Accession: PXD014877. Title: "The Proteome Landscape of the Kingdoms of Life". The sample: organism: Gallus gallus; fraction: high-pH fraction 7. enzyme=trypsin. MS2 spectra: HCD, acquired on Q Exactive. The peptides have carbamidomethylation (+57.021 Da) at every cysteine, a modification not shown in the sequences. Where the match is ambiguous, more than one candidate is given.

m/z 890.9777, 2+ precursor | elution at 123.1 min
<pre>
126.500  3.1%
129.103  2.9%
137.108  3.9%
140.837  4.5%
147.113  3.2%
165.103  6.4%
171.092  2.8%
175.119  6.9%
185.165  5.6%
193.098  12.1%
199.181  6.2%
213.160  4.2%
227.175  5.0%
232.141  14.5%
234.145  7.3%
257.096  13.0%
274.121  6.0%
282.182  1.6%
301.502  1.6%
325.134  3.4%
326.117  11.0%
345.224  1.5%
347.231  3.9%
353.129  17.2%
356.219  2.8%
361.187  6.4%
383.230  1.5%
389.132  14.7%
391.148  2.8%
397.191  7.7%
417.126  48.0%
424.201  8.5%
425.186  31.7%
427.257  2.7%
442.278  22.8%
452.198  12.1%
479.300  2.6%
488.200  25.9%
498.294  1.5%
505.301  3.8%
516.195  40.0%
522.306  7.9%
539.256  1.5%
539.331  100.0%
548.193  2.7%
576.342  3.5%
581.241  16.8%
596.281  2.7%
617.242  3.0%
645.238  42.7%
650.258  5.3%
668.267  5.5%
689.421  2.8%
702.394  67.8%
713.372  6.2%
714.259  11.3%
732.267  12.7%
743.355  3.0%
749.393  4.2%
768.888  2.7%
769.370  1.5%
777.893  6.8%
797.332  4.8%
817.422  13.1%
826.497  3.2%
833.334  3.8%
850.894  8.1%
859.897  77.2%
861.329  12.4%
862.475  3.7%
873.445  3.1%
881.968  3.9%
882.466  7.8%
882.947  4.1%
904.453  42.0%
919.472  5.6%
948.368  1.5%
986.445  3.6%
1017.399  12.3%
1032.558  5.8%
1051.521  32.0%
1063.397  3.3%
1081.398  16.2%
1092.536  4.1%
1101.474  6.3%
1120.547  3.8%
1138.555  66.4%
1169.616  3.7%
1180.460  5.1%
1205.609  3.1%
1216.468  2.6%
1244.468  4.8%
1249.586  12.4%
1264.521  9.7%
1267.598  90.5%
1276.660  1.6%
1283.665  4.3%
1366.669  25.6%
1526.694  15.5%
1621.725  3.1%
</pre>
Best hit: LIEAANHIDDIAGTLSK, 0.90
Mods: none
Molecular formula: C77H129N21O27
Explained intensity: 9%
Termini: one end was not made by the enzyme
Order taken from the database: G13-T14
Interpreted peaks: 882.466 (p-NH3(2+)), 234.145 (y2), 777.893 (y15(2+)), 713.372 (y14(2+)), 199.181 (a2), 1032.558 (y10), 919.472 (y9), 227.175 (b2), 1283.665 (y12), 749.393 (b7), 1092.536 (b10), 881.968 (p-H2O(2+)), 347.231 (y3), 505.301 (y5), 862.475 (b8), 1169.616 (y11), 576.342 (y6), 147.113 (y1), 1205.609 (b11), 129.103 (y1-H2O), 689.421 (y7), 356.219 (b3), 427.257 (b4), 768.888 (y15-H2O(2+)), 1276.660 (b12), 769.370 (y15-NH3(2+)), 498.294 (b5)